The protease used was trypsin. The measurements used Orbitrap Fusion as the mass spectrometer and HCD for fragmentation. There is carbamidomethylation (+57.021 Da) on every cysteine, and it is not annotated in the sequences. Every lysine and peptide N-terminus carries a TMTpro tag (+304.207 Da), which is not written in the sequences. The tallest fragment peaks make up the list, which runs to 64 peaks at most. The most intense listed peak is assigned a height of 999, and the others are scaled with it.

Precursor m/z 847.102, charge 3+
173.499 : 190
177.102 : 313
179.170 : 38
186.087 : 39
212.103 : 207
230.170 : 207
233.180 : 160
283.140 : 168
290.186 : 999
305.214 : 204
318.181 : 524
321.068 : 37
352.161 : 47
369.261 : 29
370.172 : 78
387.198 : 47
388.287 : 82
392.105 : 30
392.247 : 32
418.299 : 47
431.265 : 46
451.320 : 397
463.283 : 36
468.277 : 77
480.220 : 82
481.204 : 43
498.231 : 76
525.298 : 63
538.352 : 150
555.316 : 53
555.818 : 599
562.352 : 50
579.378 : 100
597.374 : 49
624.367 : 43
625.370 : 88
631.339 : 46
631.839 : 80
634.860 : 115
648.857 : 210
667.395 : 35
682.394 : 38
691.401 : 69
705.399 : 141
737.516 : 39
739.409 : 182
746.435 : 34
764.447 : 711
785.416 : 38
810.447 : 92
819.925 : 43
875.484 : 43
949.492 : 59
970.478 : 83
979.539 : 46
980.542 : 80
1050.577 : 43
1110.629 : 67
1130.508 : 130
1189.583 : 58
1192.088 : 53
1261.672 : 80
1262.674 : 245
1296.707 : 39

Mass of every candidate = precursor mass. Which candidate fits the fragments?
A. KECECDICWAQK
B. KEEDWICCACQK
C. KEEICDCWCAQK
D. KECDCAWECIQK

It's B: KEEDWICCACQK.

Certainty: very high
Peak identities:
- intact tag, 305.214
- b1^2, 369.261
- int CCA, 392.105
- y1, 451.320
- b4^2, 555.818
- y2-NH3, 562.352
- y2, 579.378
- b5^2, 648.857
- b6^2, 705.399
- b1, 737.516
- y3, 739.409
- b7^2, 785.416
- y4, 810.447
- y5, 970.478
- b4, 1110.629
- y6, 1130.508
- b5, 1296.707